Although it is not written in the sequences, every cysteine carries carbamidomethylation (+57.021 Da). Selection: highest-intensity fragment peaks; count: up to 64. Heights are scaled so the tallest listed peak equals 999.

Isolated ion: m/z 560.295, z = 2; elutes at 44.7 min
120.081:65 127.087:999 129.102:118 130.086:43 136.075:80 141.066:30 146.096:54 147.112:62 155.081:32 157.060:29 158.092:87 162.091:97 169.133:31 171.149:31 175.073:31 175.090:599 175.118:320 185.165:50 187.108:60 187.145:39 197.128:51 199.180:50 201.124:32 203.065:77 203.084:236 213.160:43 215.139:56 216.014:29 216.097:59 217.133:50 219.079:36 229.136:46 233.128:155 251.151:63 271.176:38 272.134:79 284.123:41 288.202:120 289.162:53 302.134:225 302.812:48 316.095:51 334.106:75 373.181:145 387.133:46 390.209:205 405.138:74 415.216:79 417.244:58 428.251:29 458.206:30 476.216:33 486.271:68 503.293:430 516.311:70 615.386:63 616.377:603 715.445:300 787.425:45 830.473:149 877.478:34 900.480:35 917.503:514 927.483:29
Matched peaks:
ion	m/z
y1+ +R	175.118
y2+ +N	289.162
y3+ +T	390.209
y4+ +I	503.293
y5+ +I	616.377
y6+ +V	715.445
y7+ +D	830.473
y8+ +S	917.503
b2+ +AM	203.084
y1-NH3+	158.092
y2-NH3+	272.134
y3-NH3+	373.181
y4-NH3+	486.271
y8-NH3+	900.480
b4-H2O+	387.133
a2+	175.090
internal-VI-CO	185.165
internal-IT-CO	187.145
internal-IT-H2O	197.128
internal-SD	203.065
internal-VI	213.160
internal-IT	215.139
internal-TN	216.097
internal-MS	219.079
internal-SDV-H2O	284.123
internal-SDV	302.134
internal-MSD-H2O	316.095
internal-MSD	334.106
internal-SDVI	415.216
Best candidate: AMSDVIITNR - 99%
Modified residues: none
Calculated mass: 1118.5754 Da
Bond coverage: 8 of 9
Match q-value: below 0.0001
Protein: UDP-glucose 6-dehydrogenase (ugd, B4F145)
Location: 358-367
Measured neutral mass: 1118.575 Da
Stretches of unproven order: A1-M2

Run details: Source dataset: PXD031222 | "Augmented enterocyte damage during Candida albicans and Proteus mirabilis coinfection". Species listed for the study: Candida albicans and Proteus mirabilis HI4320. Recorded for this sample: strain: HI4320; medium: KBM cell culture medium; treatment: none (unconditioned medium); time: 5 h. The sample was digested using trypsin. The data come from Q Exactive HF.